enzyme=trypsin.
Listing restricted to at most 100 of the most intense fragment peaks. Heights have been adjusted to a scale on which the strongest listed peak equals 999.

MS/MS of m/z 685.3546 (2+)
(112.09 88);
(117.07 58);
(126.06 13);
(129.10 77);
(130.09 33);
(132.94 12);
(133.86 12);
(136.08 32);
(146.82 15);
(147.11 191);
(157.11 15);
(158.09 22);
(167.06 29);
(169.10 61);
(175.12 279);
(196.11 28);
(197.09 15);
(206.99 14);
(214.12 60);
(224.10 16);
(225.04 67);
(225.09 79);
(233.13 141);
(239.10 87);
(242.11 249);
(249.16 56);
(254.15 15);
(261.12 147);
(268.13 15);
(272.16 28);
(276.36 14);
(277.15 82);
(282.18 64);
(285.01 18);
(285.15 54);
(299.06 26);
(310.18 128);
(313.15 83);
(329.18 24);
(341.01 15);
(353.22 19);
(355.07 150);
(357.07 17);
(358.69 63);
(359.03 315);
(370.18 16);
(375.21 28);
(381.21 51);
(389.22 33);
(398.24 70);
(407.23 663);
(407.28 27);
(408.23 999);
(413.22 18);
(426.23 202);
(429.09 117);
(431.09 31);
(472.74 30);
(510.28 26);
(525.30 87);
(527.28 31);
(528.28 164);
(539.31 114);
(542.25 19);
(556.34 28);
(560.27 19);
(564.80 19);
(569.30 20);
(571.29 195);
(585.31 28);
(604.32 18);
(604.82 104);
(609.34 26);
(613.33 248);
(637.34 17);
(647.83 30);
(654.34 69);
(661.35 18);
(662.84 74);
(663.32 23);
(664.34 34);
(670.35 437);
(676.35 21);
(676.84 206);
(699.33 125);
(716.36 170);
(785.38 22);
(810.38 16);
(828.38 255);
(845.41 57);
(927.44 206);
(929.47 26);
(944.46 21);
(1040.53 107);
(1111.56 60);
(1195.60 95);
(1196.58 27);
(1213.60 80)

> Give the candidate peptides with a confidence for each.
(+57.02)-SPALVEC(+57.02)PQRR (85%); none of these (15%)

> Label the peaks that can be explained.
y1 at 175.12, y4 at 556.34, y5 at 716.36, y5²⁺ at 358.69, y6 at 845.41, y7²⁺ at 472.74, y9²⁺ at 564.80, y10²⁺ at 613.33, b2 at 242.11, b3 at 313.15, b4 at 426.23, b5 at 525.30, b6 at 654.34, b10 at 1195.60, y1-H2O at 157.11, y1-NH3 at 158.09, y4-NH3 at 539.31, y5-NH3 at 699.33, y6-NH3 at 828.38, y7-NH3 at 927.44, y8-NH3 at 1040.53, y9-NH3 at 1111.56, y10-H2O²⁺ at 604.32, y10-NH3²⁺ at 604.82, b2-H2O at 224.10, a1 at 117.07, a2 at 214.12, a3 at 285.15, a4 at 398.24, p-H2O²⁺ at 676.35, p-NH3²⁺ at 676.84, int(PA) at 169.10, int(PAL) at 282.18, int(C(+57.02)PQR) at 542.25, imm. R-NH3 at 112.09